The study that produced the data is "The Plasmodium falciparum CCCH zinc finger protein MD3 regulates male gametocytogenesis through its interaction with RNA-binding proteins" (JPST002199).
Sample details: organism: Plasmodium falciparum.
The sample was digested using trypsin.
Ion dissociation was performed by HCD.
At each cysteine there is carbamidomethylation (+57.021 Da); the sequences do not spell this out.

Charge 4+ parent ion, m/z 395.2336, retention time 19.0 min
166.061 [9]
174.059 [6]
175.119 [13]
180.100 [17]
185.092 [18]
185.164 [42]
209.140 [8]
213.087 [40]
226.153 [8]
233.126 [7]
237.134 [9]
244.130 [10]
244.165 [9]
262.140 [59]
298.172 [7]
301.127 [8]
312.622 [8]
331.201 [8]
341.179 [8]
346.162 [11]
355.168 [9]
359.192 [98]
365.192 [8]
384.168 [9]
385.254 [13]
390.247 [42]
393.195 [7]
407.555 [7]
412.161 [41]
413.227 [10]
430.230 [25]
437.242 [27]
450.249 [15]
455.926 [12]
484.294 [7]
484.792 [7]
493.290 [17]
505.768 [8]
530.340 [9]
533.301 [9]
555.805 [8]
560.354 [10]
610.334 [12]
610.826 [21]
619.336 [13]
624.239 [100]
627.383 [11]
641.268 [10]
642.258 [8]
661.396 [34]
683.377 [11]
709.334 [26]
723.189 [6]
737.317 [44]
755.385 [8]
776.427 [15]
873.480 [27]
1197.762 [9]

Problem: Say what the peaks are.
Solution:
  390.247 y3 +SRK
  560.354 y5 +GI
  661.396 y6 +T
  331.201 y6^2
  776.427 y7 +D
  873.480 y8 +P
  437.242 y8^2
  505.768 y9^2 +H
  619.336 y11^2 +QV
  413.227 y11^3
  683.377 y12^2 +K
  455.926 y12^3
  610.334 y11-18^2
  610.826 y11-17^2
  226.153 b4-18^2
  185.164 a2
  359.192 int TGIS
  365.192 int QVH
  493.290 int KQVH

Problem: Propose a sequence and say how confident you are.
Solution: VLKQVHPDTGISRK [high]

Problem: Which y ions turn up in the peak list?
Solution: y3, y5, y6, y7, y8, y9, y11 and y12.

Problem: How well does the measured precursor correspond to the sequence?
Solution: A theoretical m/z of 395.2335 puts the error at +0.2 ppm.

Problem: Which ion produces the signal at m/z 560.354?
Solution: The annotation at m/z 560.354 is y5, which stands for the last 5 residues (GISRK), charge 1+.